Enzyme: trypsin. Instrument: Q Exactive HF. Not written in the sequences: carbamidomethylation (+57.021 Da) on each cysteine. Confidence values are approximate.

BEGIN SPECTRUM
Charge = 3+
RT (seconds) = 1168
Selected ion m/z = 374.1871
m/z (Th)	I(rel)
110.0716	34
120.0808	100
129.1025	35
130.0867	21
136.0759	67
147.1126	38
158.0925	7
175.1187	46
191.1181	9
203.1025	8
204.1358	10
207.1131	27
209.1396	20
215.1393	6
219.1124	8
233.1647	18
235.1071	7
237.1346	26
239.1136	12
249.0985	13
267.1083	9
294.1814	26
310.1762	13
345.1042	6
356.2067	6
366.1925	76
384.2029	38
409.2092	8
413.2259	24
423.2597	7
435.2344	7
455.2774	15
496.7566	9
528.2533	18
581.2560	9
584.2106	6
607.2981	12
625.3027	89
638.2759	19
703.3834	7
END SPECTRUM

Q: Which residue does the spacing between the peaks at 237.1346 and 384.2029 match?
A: The residue mass of phenylalanine (F) is 147.0684, which matches the gap of 147.0683.

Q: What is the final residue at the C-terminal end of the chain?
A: Lysine, written K.

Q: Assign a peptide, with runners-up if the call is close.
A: HVFVGGDDFK [high]

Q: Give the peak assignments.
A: 110.0716 (immonium H), 120.0808 (immonium F), 129.1025 (y1-H2O), 130.0867 (y1-NH3), 147.1126 (y1), 209.1396 (a2), 237.1346 (b2), 294.1814 (y2), 345.1042 (internal GGDD), 356.2067 (a3), 366.1925 (b3-H2O), 384.2029 (b3), 409.2092 (y3), 581.2560 (y5), 638.2759 (y6)